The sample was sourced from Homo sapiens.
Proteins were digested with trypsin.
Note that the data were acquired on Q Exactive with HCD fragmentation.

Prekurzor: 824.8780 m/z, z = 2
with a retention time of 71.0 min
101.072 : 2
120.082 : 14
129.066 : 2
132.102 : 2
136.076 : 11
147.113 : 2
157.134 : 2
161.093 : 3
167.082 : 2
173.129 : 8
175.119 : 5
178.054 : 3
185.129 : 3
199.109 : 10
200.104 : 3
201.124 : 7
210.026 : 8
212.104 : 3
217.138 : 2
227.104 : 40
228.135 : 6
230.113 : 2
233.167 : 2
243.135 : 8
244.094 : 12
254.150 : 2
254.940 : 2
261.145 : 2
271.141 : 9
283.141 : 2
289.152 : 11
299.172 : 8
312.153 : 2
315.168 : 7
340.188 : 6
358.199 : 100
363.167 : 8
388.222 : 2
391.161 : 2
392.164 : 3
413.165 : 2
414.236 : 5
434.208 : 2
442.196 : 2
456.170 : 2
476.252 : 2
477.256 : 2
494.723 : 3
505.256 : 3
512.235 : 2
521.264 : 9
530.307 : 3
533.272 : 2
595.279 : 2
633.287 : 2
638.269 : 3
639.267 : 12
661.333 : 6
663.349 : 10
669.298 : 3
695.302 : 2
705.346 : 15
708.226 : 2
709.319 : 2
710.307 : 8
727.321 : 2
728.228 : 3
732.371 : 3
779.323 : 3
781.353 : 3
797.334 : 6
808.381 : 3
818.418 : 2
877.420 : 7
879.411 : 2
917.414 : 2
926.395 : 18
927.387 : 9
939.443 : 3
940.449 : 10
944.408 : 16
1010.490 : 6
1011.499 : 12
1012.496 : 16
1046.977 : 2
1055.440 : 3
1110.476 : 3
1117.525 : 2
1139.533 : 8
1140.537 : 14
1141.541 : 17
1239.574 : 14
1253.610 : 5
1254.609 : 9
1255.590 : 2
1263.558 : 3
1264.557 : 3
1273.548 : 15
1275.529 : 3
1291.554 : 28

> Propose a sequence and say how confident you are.
GNHC(cam)GIASFPSYPEI [very high, 99%]

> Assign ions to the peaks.
| m/z | ion |
|---|---|
| 120.082 | Imm-F |
| 132.102 | y1 |
| 136.076 | Imm-Y |
| 157.134 | internal-IA-CO |
| 185.129 | internal-IA |
| 199.109 | internal-PE-CO |
| 227.104 | internal-PE |
| 243.135 | y2-H2O |
| 261.145 | y2 |
| 340.188 | y3-H2O |
| 358.199 | y3 |
| 512.235 | b10-H2O(2+) |
| 521.264 | y4 |
| 639.267 | b6 |
| 705.346 | y6 |
| 710.307 | b7 |
| 779.323 | b8-H2O |
| 797.334 | b8 |
| 926.395 | b9-H2O |
| 927.387 | b9-NH3 |
| 939.443 | y8 |
| 944.408 | b9 |
| 1010.490 | y9 |
| 1110.476 | b11-H2O |
| 1263.558 | a12 |
| 1264.557 | a12 iso1 |
| 1273.548 | b12-H2O |
| 1291.554 | b12 |

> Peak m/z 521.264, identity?
m/z 521.264 is due to y4, that is, the last 4 residues (YPEI), charge 1+.